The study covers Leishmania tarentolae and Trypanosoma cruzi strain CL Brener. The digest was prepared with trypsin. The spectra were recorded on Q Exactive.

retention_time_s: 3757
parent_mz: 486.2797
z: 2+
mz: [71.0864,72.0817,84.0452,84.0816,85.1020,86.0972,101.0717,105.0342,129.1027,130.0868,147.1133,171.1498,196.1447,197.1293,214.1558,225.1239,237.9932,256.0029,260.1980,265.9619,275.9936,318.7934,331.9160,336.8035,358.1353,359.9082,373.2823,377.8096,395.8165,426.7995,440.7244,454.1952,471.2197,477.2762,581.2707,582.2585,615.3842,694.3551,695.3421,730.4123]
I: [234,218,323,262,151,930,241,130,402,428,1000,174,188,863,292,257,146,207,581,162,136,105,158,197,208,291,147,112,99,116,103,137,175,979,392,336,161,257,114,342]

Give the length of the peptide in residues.
Length: 8 residues.

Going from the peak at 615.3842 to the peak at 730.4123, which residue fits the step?
The interval measures 115.0281 and matches aspartate (D), residue mass 115.0269.

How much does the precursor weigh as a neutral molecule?
The m/z less the proton mass (1.00728), all multiplied by 2, is 970.545 Da.

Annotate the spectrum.
147.1133 y1 +K | 260.1980 y2 +L | 373.2823 y3 +I | 615.3842 y5 +NQ | 730.4123 y6 +D | 471.2197 b4 | 129.1027 y1-H2O | 130.0868 y1-NH3 | 225.1239 b2-NH3 | 454.1952 b4-NH3 | 581.2707 b5-H2O | 582.2585 b5-NH3 | 694.3551 b6-H2O | 695.3421 b6-NH3 | 101.0717 a1 | 214.1558 a2 | 477.2762 p-H2O++ | 358.1353 int. DNQ | 84.0452 immonium Q-NH3 | 84.0816 immonium K-NH3 | 86.0972 immonium L/I

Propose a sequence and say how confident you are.
QLDNQILK
Probability: 99%